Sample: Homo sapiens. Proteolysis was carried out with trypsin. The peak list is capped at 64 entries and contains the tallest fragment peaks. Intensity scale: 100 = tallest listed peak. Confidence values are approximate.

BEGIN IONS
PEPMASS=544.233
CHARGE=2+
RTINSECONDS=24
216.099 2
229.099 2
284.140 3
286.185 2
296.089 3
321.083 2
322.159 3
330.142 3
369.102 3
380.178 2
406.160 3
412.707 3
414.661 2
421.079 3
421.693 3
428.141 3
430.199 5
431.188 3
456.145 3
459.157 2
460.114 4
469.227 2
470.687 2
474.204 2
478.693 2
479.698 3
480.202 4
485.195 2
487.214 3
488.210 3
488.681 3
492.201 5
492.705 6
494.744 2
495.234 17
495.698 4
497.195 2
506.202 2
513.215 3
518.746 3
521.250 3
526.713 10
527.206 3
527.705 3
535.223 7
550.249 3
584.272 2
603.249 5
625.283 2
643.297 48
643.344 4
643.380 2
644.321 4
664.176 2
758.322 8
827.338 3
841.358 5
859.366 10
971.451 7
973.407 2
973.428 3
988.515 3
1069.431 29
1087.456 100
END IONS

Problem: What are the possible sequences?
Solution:
1. NNTDPY(ph)KR, probability 0.99

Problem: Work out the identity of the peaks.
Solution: {"643.297": "y4", "758.322": "y5", "859.366": "y6", "973.407": "y7", "487.214": "y7^2", "330.142": "b3", "286.185": "y2-NH3", "625.283": "y4-H2O", "841.358": "y6-H2O", "478.693": "y7-NH3^2", "428.141": "b4-NH3", "495.234": "prec-H3PO4^2", "535.223": "prec-H2O^2", "1087.456": "prec"}

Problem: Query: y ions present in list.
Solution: y4, y5, y6 and y7.

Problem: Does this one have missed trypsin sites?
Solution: 1 skipped, after K7.

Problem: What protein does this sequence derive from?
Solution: Nuclear pore complex protein Nup93 (NUP93, Q8N1F7), residues 381 to 388.